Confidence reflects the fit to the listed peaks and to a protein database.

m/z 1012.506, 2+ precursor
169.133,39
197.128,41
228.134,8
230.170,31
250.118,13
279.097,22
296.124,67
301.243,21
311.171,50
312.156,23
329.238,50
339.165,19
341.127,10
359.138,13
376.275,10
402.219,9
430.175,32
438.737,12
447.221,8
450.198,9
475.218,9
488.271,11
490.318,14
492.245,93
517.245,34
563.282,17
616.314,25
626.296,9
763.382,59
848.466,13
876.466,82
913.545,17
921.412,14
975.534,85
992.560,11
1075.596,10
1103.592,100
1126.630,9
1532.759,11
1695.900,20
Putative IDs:
* (tmt)-GDDVFIVQPTC(cam)APVNY [high, 99%]
Molecular formula: C88[13C]4H139N20[15N]O28S; Theoretical neutral mass: 2022.9924 Da; Bond coverage: 10 of 15; Protein match: Ribose-phosphate pyrophosphokinase (prs, A0A6P1ZM53); Protein positions: 51-66; Termini: one end was not made by the enzyme; Order not fixed by the main ion series: G1-D2, P9-C11, P13-V14, N15-Y16
Fragment ions: {"y2": 296.124, "y4": 492.245, "y5": 563.282, "y8": 921.412, "b2": 402.219, "b3": 517.245, "b4": 616.314, "b5": 763.382, "b6": 876.466, "b7": 975.534, "b8": 1103.592, "b12": 1532.759, "y2-NH3": 279.097, "y4-NH3": 475.218, "a6": 848.466, "a8": 1075.596, "internal PV-CO": 169.133, "internal PV": 197.128, "internal VQ": 228.134, "internal PVN": 311.171, "internal PTC(cam)-H2O": 341.127, "internal PTC(cam)": 359.138, "internal PTC(cam)A": 430.175, "internal PTC(cam)APV": 626.296, "cleaved tag": 230.170}

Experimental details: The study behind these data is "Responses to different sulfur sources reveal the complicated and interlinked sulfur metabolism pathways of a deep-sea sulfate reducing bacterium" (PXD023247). The sample analysed here came from Oceanidesulfovibrio marinus. Experimental condition: run type: fraction series; strain: CS1; material: cells. Digested with trypsin. Peptides were fragmented with HCD and the spectra were recorded on Q Exactive Plus.